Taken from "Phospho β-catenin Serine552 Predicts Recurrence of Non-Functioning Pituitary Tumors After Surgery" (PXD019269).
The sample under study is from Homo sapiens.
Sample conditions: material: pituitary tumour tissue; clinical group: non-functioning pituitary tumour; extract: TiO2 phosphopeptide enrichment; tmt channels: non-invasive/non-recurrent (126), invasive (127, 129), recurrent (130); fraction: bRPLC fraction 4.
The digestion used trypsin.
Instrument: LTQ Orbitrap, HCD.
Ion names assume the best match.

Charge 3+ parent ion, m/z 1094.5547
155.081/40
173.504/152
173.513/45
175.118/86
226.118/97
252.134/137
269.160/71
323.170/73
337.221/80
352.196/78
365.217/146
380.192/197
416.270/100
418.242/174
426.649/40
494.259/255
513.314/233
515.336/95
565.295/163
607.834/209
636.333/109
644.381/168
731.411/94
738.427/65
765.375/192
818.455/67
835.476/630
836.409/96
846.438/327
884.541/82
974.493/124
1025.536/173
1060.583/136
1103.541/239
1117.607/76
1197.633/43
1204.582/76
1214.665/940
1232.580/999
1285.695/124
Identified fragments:
175.12,y1 +R
513.31,y4 +PLQ
738.43,y6 +PQ
835.48,y7 +P
418.24,y7++
1060.58,y9 +PQ
1117.61,y10 +G
1214.67,y11 +P
607.83,y11++
1285.70,y12 +A
1025.54,y20++
416.27,b2 +[+229.1629]-SV
515.34,b3 +V
644.38,b4 +E
731.41,b5 +S
846.44,b6 +D
974.49,b7 +Q
1103.54,b8 +E
1232.58,b9 +E
818.46,y7-NH3
1197.63,y11-NH3
1204.58,a9
155.08,int PG
226.12,int PQ
252.13,int PPG
323.17,int PQP
365.22,int PPGL
380.19,int PGPQ
494.26,int PPGLE
565.30,int PPGLEA
Possible identities: {"[+229.1629]-SVVESDQEEPPGLEAAEAPGPQPPQPLQR": "very high"}
Elemental formula: C139[13C]4H226N37[15N]O50; Bonds covered: 16 of 28; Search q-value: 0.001; Species: Homo sapiens; Measured neutral mass: 3280.642 Da; Order not shown by the fragments: S1-V2, P10-E17, P21-Q22, P24-Q25, P26-Q28